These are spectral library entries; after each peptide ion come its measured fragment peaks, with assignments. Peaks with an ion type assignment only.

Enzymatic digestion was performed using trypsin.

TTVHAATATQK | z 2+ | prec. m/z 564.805
"101.071","16" <Imm-Q>;
"110.071","80" <Imm-H>;
"129.102","55" <y(1)-H2O>;
"130.086","45" <y(1)-NH3>;
"147.113","45" <y(1)>;
"175.108","20" <a(2)>;
"181.108","5" <int. HA-CO>;
"185.092","39" <b(2)-H2O>;
"203.102","34" <b(2)>;
"209.103","21" <int. HA>;
"209.139","13" <int. VH-CO>;
"230.113","10" <int. TQ>;
"237.134","22" <int. VH>;
"257.160","14" <y(2)-H2O>;
"258.144","31" <y(2)-NH3>;
"275.170","16" <y(2)>;
"280.141","4" <int. HAA>;
"284.160","15" <b(3)-H2O>;
"338.180","6" <int. TVH>;
"376.218","15" <y(3)>;
"405.215","12" <y(8)-H2O^2>;
"411.234","18" <a(4)>;
"414.221","100" <y(8)^2>;
"439.230","29" <b(4)>;
"447.255","15" <y(4)>;
"463.756","26" <y(9)^2>;
"492.255","9" <b(5)-H2O>;
"510.266","33" <b(5)>;
"514.279","11" <y(10)^2>;
"548.305","25" <y(5)>;
"555.798","12" <precursor-H2O^2>;
"581.303","22" <b(6)>;
"619.340","52" <y(6)>;
"664.339","14" <b(7)-H2O>;
"672.365","5" <y(7)-H2O>;
"673.348","9" <y(7)-NH3>;
"682.348","12" <b(7)>;
"690.377","100" <y(7)>;
"735.375","18" <b(8)-H2O>;
"753.388","17" <b(8)>;
"809.425","9" <y(8)-H2O>;
"810.410","5" <y(8)-NH3>;
"827.434","58" <y(8)>;
"836.428","21" <b(9)-H2O>;
"926.503","15" <y(9)>
Match probability: 0.99

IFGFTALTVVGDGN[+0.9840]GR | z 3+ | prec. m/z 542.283
"120.081","39" <Imm-F>;
"158.092","6" <y(1)-NH3>;
"173.092","5" <int. TA>;
"173.129","9" <int. TV-CO>;
"175.119","11" <y(1)>;
"201.123","8" <int. TV>;
"232.140","72" <y(2)>;
"233.165","28" <a(2)>;
"261.160","8" <b(2)>;
"288.134","6" <int. GFT-H2O>;
"306.145","4" <int. GFT>;
"318.181","5" <b(3)>;
"377.183","5" <int. GFTA>;
"404.189","46" <y(4)>;
"519.215","17" <y(5)>;
"559.211","5" <y(6)-NH3>;
"576.237","100" <y(6)>;
"619.320","7" <b(6)-H2O>;
"637.332","13" <b(6)>;
"675.304","54" <y(7)>;
"774.372","13" <y(8)>;
"833.457","10" <b(8)-H2O>;
"875.420","13" <y(9)>
Match probability: 0.99